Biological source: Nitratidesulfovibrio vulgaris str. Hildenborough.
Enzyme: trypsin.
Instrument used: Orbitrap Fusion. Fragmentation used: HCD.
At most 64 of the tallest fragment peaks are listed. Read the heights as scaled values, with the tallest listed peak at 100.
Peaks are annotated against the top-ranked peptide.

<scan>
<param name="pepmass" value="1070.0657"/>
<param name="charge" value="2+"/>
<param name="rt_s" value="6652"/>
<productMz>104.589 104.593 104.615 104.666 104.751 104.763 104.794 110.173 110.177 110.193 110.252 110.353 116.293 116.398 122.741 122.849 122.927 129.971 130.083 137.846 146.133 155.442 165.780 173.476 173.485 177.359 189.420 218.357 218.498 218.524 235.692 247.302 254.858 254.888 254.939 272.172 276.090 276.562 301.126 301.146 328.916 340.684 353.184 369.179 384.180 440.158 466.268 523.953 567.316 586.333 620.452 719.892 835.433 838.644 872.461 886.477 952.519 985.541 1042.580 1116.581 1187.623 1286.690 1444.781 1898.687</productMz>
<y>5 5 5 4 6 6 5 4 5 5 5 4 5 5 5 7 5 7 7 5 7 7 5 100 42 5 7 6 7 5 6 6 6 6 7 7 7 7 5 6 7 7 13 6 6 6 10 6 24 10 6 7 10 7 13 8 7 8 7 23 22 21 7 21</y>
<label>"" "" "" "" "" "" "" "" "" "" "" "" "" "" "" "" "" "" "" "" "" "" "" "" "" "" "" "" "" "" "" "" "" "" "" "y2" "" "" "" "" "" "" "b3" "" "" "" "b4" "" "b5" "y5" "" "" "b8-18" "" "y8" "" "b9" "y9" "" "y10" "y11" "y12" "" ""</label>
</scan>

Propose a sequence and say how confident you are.
(-17.03)-QQILTQSAVAMLSQANSLPR
ID confidence: 99%
Other contenders: -

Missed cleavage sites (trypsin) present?
Missed cleavages: none.